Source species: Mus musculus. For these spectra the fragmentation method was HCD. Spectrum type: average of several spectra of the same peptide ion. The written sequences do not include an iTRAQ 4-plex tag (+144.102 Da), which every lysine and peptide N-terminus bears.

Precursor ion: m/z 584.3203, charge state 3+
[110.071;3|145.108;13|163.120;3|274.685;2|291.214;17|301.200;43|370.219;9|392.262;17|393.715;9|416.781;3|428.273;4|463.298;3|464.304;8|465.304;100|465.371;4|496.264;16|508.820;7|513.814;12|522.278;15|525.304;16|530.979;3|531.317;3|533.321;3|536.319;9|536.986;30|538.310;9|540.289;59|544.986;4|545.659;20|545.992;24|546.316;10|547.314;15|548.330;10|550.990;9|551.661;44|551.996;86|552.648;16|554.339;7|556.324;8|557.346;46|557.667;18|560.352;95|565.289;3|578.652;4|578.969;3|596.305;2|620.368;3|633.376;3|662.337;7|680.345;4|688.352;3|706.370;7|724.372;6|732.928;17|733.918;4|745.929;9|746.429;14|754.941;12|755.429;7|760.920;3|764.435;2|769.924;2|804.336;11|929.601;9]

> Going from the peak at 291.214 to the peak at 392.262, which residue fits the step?
The separation is 101.048, consistent with threonine (T) at residue mass 101.048.

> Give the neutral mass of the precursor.
From (m/z − 1.00728) × 3 we get 1749.939 Da.

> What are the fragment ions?
145.108 [cleaved tag], 291.214 [y1], 370.219 [b2], 392.262 [y2], 416.781 [y5^2], 463.298 [y3], 465.304 [y6^2], 508.820 [y7^2], 540.289 [b4-H3PO4], 547.314 [b8-H3PO4^2], 551.661 [precursor-H3PO4^3], 551.996 [precursor-H3PO4^3 13C], 554.339 [int PSPK], 557.346 [y8^2], 560.352 [y4], 596.305 [b8^2], 680.345 [b10^2], 724.372 [b6-H3PO4], 804.336 [b6-H2O], 929.601 [y6]

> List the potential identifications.
PQTS[Phospho]PSPKPATK
Probability correct: 0.90
Also possible: PQT[Phospho]SPSPKPATK (confidence 0.05)
Too few site-determining ions to place the modification firmly.